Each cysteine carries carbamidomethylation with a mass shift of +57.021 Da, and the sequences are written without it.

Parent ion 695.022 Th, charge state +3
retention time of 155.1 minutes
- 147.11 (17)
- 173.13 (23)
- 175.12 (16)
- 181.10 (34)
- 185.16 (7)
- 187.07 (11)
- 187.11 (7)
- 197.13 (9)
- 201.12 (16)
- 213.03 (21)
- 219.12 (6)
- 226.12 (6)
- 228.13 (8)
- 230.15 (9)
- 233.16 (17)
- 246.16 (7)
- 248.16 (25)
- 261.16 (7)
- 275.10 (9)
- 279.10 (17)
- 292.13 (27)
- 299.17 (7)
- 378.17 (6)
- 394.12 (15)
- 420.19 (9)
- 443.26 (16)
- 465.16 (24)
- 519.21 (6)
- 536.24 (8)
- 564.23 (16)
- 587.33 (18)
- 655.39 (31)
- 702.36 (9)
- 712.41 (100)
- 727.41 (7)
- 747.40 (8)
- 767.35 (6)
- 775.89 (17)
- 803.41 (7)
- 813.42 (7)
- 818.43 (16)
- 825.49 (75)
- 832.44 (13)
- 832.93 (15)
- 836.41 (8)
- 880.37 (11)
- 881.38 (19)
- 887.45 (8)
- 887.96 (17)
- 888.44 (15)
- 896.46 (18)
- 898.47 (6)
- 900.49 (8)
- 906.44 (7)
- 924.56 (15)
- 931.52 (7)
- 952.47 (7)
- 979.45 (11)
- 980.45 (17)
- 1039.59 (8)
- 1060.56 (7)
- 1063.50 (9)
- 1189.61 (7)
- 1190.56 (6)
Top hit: YQQLFDDLRGQSEAAITK 90%
Elemental formula: C91H143N25O31
Calculated monoisotopic mass: 2082.0382 Da
Cleavages seen: 7 of 17
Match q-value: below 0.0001
Organism: Danio rerio
Assignments: 147.11 = y1, 248.16 = y2, 587.33 = y11(2+), 702.36 = y13(2+), 775.89 = y14(2+), 832.44 = y15(2+), 896.46 = y16(2+), 292.13 = b2, 420.19 = b3, 230.15 = y2-H2O, 887.96 = y16-NH3(2+), 275.10 = b2-NH3, 832.93 = y15(2+) iso1
Probable second peptide in the scan: ADYDVIGPQALAR, charge 2, m/z 694.86; its peaks: 175.12 = y1, 187.07 = b2, 246.16 = y2, 465.16 = b4, 564.23 = b5, 655.39 = y6, 712.41 = y7, 825.49 = y8, 924.56 = y9, 1039.59 = y10

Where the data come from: organism=Danio rerio. Sample details: material: whole brain homogenate. The enzyme used for digestion was trypsin. The data come from Q Exactive.